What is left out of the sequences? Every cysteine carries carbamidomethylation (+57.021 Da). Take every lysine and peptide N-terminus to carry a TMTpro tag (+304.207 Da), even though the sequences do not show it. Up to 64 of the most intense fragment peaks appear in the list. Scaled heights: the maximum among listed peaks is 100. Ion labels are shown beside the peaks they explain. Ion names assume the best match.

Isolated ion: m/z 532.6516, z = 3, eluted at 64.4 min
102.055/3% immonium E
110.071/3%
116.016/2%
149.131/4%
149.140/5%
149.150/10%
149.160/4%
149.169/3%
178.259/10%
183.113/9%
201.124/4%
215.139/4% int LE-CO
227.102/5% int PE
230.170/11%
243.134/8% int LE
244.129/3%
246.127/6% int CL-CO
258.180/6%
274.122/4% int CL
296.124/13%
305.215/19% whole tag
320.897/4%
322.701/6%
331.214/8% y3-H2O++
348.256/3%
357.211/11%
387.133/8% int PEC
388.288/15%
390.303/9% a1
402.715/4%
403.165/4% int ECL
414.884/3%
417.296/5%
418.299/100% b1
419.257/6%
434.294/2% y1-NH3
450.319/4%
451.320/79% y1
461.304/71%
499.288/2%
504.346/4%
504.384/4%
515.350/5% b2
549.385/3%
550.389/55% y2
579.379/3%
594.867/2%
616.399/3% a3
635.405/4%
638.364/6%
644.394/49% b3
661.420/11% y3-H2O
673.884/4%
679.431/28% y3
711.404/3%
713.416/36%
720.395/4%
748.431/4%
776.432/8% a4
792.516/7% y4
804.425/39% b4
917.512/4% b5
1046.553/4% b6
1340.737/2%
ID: LPECLEVK, confident, 99%
PTMs: only the fixed ones; Elemental formula: C59[13C]14H124N12[15N]4O20S; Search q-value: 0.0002; Precursor neutral mass: 1594.933 Da; Order taken from the database: none

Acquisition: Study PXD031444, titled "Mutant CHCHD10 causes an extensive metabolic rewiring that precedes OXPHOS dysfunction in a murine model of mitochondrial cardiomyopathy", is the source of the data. Sample from Mus musculus. Sample details: material: heart. Enzyme: trypsin. The peptide ions were fragmented by HCD; the mass spectrometer was Orbitrap Fusion Lumos.